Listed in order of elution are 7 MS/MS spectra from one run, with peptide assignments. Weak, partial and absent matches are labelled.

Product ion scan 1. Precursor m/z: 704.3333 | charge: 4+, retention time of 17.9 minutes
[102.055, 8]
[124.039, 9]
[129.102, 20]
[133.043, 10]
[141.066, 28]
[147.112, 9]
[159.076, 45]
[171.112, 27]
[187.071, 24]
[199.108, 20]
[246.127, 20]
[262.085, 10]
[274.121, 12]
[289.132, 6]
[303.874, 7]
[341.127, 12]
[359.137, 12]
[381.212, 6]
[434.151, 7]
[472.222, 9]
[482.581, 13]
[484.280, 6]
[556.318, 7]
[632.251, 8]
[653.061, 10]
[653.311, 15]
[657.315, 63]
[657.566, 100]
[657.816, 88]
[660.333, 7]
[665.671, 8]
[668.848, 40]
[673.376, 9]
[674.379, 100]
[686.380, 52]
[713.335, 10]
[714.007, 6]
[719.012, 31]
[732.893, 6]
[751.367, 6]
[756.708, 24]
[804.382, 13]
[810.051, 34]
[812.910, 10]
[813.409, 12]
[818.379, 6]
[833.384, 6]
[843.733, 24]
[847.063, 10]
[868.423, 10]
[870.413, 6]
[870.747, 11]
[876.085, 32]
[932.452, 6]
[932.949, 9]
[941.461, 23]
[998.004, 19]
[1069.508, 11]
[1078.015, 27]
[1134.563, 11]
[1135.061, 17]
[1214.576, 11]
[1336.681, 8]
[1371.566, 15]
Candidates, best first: {"GEPTC[Carbamidomethyl]LC[Carbamidomethyl]IEQC[Carbamidomethyl]KPHKRPVC[Carbamidomethyl]GSNGK as its M+2 isotope": "near certain, 99%"}
Modifications: carbamidomethylation on C5, carbamidomethylation on C7, carbamidomethylation on C11 and carbamidomethylation on C19
Bond coverage: 12 of 23
Protein match: Follistatin-related protein 1 (FSTL1, Q12841)
Assigned peaks:
immonium E	102.055
y1-H2O	129.102
immonium C(cam)	133.043
y1	147.112
a2	159.076
b2	187.071
int. PTC[Carbamidomethyl]-H2O	341.127
int. PTC[Carbamidomethyl]	359.137
int. C[Carbamidomethyl]LC[Carbamidomethyl]	434.151
int. PTC[Carbamidomethyl]L	472.222
int. PTC[Carbamidomethyl]LC[Carbamidomethyl]	632.251
y22(4+)	657.315
y22(4+) isotope	657.566
y22(4+) 2nd isotope	657.816
y12-NH3(2+)	660.333
y17(3+)	665.671
y12(2+)	668.848
y18(3+)	719.012
y13(2+)	732.893
y19(3+)	756.708
y20(3+)	810.051
y14(2+)	812.910
y14(2+) isotope	813.409
y8	818.379
y21(3+)	843.733
y15-NH3(2+)	868.423
y22(3+)	876.085
y16-H2O(2+)	932.452
y16-NH3(2+)	932.949
y16(2+)	941.461
y17(2+)	998.004
y18-NH3(2+)	1069.508
y18(2+)	1078.015
y19(2+)	1134.563
y19(2+) isotope	1135.061
y20(2+)	1214.576
y12	1336.681

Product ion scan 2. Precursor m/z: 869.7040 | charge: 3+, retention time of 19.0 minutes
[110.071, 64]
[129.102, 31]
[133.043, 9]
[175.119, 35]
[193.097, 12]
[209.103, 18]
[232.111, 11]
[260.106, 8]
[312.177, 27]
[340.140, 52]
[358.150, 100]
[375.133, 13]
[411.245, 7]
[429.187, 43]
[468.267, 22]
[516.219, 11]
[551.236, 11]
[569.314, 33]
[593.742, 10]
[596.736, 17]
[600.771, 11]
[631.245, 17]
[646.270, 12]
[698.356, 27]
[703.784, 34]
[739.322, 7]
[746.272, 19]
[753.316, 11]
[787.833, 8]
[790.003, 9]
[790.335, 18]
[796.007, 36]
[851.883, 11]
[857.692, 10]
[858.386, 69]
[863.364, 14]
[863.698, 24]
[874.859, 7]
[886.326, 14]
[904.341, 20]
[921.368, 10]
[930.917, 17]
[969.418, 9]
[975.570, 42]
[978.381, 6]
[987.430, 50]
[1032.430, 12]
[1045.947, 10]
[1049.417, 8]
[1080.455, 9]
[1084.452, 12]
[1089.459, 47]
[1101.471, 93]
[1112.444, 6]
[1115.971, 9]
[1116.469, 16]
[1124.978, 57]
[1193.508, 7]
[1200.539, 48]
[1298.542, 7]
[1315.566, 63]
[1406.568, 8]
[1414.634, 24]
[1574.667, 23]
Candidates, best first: {"GYHASDDGTKC[Carbamidomethyl]VDVNEC[Carbamidomethyl]ETGVHR as its M+1 isotope": "near certain, 99%"}
Modifications: carbamidomethylation on C11 and carbamidomethylation on C17
Bond coverage: 20 of 22
Protein match: Fibulin-2 (FBLN2, P98095)
Assigned peaks:
immonium H	110.071
immonium C(cam)	133.043
y1	175.119
a2	193.097
int. HA	209.103
int. C[Carbamidomethyl]V-CO	232.111
int. C[Carbamidomethyl]V	260.106
y2	312.177
b3-H2O	340.140
b3	358.150
int. C[Carbamidomethyl]VD	375.133
y3	411.245
b4	429.187
y4	468.267
b5	516.219
y9(2+)	551.236
y5	569.314
b11(2+)	596.736
y10(2+)	600.771
b6	631.245
b12(2+)	646.270
y6	698.356
b13(2+)	703.784
b7	746.272
b14(2+)	753.316
y13(2+)	787.833
y21(3+)	796.007
y14(2+)	851.883
y7	858.386
p-H2O(3+)	863.364
p-NH3(3+)	863.698
b16(2+)	874.859
b9-H2O	886.326
b9	904.341
y16(2+)	930.917
y8-H2O	969.418
y8	987.430
b10	1032.430
y18(2+)	1045.947
y19-H2O(2+)	1080.455
y9-NH3	1084.452
y19(2+)	1089.459
y9	1101.471
y20-H2O(2+)	1115.971
y20-NH3(2+)	1116.469
y20(2+)	1124.978
y21(2+)	1193.508
y10	1200.539
y11-NH3	1298.542
y11	1315.566
b13	1406.568
y12	1414.634
y13	1574.667

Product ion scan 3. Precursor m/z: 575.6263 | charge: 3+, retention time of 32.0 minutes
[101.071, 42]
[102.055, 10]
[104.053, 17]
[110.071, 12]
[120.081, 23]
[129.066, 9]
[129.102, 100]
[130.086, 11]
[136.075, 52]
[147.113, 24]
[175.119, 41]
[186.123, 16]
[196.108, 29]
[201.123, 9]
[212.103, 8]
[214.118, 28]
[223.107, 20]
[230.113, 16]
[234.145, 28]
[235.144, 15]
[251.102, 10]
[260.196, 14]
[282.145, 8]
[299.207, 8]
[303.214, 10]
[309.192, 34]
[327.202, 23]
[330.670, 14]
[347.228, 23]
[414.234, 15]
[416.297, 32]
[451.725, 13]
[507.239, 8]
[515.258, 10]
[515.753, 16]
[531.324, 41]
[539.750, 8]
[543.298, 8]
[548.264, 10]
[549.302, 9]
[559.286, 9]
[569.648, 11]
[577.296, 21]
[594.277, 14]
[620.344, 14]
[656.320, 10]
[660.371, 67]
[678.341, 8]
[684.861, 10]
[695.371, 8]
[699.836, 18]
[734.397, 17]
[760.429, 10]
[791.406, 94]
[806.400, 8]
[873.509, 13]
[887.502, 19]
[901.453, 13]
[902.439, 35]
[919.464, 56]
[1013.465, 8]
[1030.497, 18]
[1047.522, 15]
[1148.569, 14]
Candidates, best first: {"[Formyl]-GKLSYTQQMEDLKR": "very likely, 90%"}
Modifications: formylation on the N-terminus
Bond coverage: 12 of 13
Protein match: Myosin-6 (MYH6, P13533)
Assigned peaks:
immonium Q	101.071
immonium E	102.055
immonium M	104.053
immonium Y	136.075
y1	175.119
a2	186.123
b2-H2O	196.108
int. LS	201.123
int. TQ-H2O	212.103
b2	214.118
int. SY-CO	223.107
int. TQ	230.113
int. SY	251.102
a3	299.207
y2	303.214
b3-H2O	309.192
b3	327.202
b6-H2O(2+)	330.670
b4	414.234
y3	416.297
y7-NH3(2+)	451.725
y8-H2O(2+)	515.258
y8-NH3(2+)	515.753
y4	531.324
a5	549.302
b5-H2O	559.286
b5	577.296
y10(2+)	656.320
y5	660.371
b6	678.341
y11(2+)	699.836
y6	791.406
b7	806.400
y7-H2O	901.453
y7-NH3	902.439
y7	919.464
y8-NH3	1030.497
y8	1047.522
y9	1148.569

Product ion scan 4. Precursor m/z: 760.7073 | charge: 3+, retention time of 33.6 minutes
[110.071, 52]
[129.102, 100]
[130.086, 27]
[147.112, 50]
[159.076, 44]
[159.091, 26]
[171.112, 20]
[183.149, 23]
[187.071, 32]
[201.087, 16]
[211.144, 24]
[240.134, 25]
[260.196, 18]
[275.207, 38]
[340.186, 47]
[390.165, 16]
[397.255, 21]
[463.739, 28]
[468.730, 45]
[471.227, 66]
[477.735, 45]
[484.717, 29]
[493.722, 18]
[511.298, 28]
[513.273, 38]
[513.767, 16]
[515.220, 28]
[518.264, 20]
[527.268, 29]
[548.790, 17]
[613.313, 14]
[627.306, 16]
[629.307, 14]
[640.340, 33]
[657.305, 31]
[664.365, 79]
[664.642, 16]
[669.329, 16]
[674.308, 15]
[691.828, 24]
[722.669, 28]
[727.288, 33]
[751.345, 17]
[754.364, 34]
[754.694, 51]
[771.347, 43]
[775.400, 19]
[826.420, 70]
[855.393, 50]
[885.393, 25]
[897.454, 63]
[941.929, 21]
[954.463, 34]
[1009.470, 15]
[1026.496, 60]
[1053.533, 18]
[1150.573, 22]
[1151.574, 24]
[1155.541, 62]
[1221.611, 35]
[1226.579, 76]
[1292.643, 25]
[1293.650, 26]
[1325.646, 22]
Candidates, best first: {"DADGRPDKVVAEEAWENHLK as its M+1 isotope": "near certain, 99%"}
Modifications: none
Bond coverage: 14 of 19
Protein match: Ubiquitin carboxyl-terminal hydrolase 15 (USP15, Q9Y4E8)
Assigned peaks:
immonium H	110.071
y1-H2O	129.102
y1-NH3	130.086
y1	147.112
a2	159.076
immonium W	159.091
int. VA	171.112
b2	187.071
int. AE	201.087
y2	260.196
y3	397.255
b9-H2O(2+)	468.730
b9(2+)	477.735
y4	511.298
b5	515.220
b10-H2O(2+)	518.264
b10(2+)	527.268
b12(2+)	627.306
y5	640.340
b13(2+)	691.828
p-H2O(3+)	754.364
p-NH3(3+)	754.694
y6	826.420
b8	855.393
y7	897.454
b17(2+)	941.929
b9	954.463
y8-NH3	1009.470
y8	1026.496
b10	1053.533
y9	1155.541
y10	1226.579
y11	1325.646

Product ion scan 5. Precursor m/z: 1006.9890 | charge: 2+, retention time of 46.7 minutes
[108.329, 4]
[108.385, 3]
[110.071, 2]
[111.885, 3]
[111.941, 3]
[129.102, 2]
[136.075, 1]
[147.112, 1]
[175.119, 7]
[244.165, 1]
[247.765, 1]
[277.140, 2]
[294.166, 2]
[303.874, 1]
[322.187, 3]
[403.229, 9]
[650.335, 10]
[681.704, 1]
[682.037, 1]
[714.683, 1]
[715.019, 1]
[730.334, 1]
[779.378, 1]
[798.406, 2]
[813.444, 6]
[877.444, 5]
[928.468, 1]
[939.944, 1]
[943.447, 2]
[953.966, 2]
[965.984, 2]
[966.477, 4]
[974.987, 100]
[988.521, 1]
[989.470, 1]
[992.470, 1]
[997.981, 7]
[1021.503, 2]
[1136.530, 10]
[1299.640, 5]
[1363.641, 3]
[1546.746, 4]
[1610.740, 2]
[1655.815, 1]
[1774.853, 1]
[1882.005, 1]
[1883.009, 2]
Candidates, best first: {"HRLQN[Deamidated]EIEDLM[Oxidation]VDVER": "likely, 70%", "HRLQ[Deamidated]NEIEDLM[Oxidation]VDVER": "long shot, 20%"}
These differ only in where the modification sits.
Assigned peaks under the best match:
immonium H	110.071
y1	175.119
b2-NH3	277.140
b2	294.166
y3	403.229
b5	650.335
b6	779.378
y7-CH4SO	813.444
y7	877.444
y8-CH4SO	928.468
p-CH4SO(2+)	974.987
y8	992.470
p-H2O(2+)	997.981
b8	1021.503
b9	1136.530
y11-CH4SO	1299.640
y11	1363.641
b13-CH4SO	1546.746
b13	1610.740
y14-CH4SO	1655.815
b15-CH4SO	1774.853

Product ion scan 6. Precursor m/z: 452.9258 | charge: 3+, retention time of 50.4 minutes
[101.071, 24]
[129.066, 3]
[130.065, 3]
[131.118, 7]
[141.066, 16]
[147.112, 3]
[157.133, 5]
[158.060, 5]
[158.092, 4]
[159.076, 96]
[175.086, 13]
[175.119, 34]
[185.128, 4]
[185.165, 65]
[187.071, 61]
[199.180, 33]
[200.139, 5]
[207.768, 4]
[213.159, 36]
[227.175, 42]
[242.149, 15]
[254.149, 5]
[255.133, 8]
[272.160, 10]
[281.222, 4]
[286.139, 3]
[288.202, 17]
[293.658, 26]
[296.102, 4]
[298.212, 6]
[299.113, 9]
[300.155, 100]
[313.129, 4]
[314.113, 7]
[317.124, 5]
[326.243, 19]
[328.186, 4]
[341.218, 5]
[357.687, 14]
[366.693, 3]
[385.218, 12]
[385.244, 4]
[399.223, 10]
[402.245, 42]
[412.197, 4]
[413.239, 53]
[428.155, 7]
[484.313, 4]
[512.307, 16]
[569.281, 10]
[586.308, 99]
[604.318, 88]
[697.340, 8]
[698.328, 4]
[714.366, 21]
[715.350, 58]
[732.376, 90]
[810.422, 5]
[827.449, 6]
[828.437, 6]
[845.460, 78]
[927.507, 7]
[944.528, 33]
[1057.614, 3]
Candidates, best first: {"DALLVIQW[Oxidation]NIR": "very likely, 90%"}
Modifications: oxidation on W8
Bond coverage: 9 of 10
Protein match: Myosin-6 (MYH6, P13533)
Assigned peaks:
immonium Q	101.071
int. AL-CO	157.133
y1-NH3	158.092
a2	159.076
y1	175.119
int. AL	185.128
int. LV-CO	185.165
b2	187.071
int. LL-CO	199.180
int. LV	213.159
int. LL	227.175
int. IQ	242.149
a3	272.160
y2	288.202
int. ALL	298.212
b3	300.155
int. W[Oxidation]N	317.124
int. LLV	326.243
int. VIQ	341.218
y5(2+)	366.693
y3-NH3	385.218
a4	385.244
y3	402.245
b4	413.239
a5	484.313
b5	512.307
y4-H2O	586.308
y4	604.318
y5-NH3	715.350
y5	732.376
y6-NH3	828.437
y6	845.460
y7-NH3	927.507
y7	944.528
y8	1057.614

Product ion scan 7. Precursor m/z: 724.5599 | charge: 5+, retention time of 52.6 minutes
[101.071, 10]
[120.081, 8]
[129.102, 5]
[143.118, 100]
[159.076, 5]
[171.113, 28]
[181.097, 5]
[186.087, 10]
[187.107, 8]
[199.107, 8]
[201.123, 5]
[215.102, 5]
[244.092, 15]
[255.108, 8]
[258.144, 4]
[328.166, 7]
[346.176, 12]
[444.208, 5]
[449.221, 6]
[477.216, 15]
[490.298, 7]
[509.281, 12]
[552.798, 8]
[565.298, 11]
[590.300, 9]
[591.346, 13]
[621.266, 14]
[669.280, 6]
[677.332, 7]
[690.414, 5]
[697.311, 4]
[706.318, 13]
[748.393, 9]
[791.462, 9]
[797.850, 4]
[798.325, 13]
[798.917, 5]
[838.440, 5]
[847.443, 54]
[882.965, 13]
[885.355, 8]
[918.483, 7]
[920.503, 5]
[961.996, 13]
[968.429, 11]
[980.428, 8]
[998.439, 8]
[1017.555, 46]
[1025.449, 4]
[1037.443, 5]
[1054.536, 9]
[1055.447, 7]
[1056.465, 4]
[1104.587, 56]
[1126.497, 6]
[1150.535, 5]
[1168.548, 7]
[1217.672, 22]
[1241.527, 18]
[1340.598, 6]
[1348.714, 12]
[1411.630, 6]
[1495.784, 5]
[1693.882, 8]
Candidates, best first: {"GISEDSHLESLQDVGQSAAPTFMISPETVTGTGKK as its M+1 isotope": "near certain, 99%"}
Modifications: none
Bond coverage: 21 of 34
Protein match: Microtubule-associated protein 4 (MAP4, P27816)
Assigned peaks:
immonium Q	101.071
immonium F	120.081
y1-H2O	129.102
a2	143.118
int. SA	159.076
b2	171.113
int. PT-H2O	181.097
int. GQ	186.087
int. DV-CO	187.107
int. PT	199.107
int. IS	201.123
int. DV	215.102
int. QD	244.092
b3	258.144
int. PTF-H2O	328.166
int. PTF	346.176
int. SLQD	444.208
int. PTFM	477.216
y5	490.298
y10(2+)	509.281
y11(2+)	552.798
y16(3+)	565.298
int. PTFMI	590.300
y6	591.346
int. PTFMIS	677.332
y7	690.414
b13-H2O(2+)	697.311
b13(2+)	706.318
y14(2+)	748.393
y8	791.462
y15(2+)	798.917
y16-H2O(2+)	838.440
y16(2+)	847.443
y17(2+)	882.965
y18(2+)	918.483
y9	920.503
y19(2+)	961.996
b9	968.429
y10	1017.555
b10-H2O	1037.443
y21(2+)	1054.536
y11	1104.587
b11-H2O	1150.535
b11	1168.548
y12	1217.672
y13	1348.714
b13	1411.630
y14	1495.784
y16	1693.882

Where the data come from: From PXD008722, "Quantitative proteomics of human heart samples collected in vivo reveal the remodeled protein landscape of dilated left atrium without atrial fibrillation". The sample derives from Homo sapiens. Recorded for this sample: material: right atrium biopsy; clinical group: mitral valve regurgitation; fraction: 11. The protease used was trypsin. Acquisition: HCD on Q Exactive.